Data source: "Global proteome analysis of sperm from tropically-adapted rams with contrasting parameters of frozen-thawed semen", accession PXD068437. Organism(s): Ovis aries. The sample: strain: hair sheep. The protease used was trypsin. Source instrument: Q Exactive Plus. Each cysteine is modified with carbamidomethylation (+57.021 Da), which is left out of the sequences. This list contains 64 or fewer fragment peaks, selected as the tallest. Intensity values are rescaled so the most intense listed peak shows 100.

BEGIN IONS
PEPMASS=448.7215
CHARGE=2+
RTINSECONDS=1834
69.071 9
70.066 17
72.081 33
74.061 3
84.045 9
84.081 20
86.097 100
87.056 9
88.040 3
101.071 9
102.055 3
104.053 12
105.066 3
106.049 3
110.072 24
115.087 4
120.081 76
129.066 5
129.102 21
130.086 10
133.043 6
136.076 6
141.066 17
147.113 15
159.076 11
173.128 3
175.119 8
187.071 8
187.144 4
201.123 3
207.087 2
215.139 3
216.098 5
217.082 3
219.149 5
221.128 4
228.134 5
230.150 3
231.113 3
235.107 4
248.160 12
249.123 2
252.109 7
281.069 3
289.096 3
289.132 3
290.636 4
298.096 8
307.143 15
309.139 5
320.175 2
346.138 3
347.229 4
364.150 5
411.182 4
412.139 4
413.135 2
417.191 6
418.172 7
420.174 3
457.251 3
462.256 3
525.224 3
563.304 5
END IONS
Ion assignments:
147.11 y1
248.16 y2
347.23 y3
462.26 y4
563.30 y5
187.07 b2
129.10 y1-H2O
130.09 y1-NH3
230.15 y2-H2O
159.08 a2
346.14 DFT-H2O internal
364.15 DFT internal
72.08 immonium V
74.06 immonium T
84.08 immonium K-NH3
88.04 immonium D
120.08 immonium F
Best candidate: ADFTDVTK
Match confidence: 99%
PTMs: none
Theoretical neutral mass: 895.4287 Da
Explained intensity: 39%
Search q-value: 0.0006
Observed mass: 895.428 Da